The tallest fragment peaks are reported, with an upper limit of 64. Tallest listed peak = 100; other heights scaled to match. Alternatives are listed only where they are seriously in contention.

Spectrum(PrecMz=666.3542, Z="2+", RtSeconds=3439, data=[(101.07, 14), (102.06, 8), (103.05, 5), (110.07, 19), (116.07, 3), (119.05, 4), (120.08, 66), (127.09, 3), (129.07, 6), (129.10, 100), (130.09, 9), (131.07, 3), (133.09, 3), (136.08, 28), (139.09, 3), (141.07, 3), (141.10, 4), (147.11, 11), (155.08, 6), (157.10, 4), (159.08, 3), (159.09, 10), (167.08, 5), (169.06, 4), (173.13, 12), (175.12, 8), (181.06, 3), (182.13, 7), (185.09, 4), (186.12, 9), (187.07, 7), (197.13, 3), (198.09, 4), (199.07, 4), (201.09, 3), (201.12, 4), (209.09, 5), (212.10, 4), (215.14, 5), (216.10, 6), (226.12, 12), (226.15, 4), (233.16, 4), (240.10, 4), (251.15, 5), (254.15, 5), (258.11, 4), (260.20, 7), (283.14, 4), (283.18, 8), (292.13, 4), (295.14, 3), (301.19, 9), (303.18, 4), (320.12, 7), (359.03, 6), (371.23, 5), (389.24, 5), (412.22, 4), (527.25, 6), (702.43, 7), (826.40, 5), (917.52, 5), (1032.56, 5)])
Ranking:
#1 EGIDSQSLIELK 90%
Calculated monoisotopic mass: 1330.6980 Da
Explained intensity: 35%
Backbone bonds with an ion: 7 of 11
Protein: Centrosomal protein of 120 kDa (Cep120, Q7TSG1)
Neutral mass: 1330.694 Da
Residues whose order the peaks leave open: E1-G2, S5-Q6, S7-I9
Peaks accounted for:
immonium Q 101.07
a1 102.06
y1-H2O 129.10
y1-NH3 130.09
y1 147.11
a2 159.08
b2-H2O 169.06
b2 187.07
y2 260.20
y3-H2O 371.23
y3 389.24
y6 702.43
y8 917.52
y9 1032.56

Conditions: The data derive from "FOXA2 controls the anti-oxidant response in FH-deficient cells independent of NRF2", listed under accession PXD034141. Species of origin: Mus musculus. Digestion enzyme: trypsin. Instrument: Q Exactive HF; fragmentation: HCD.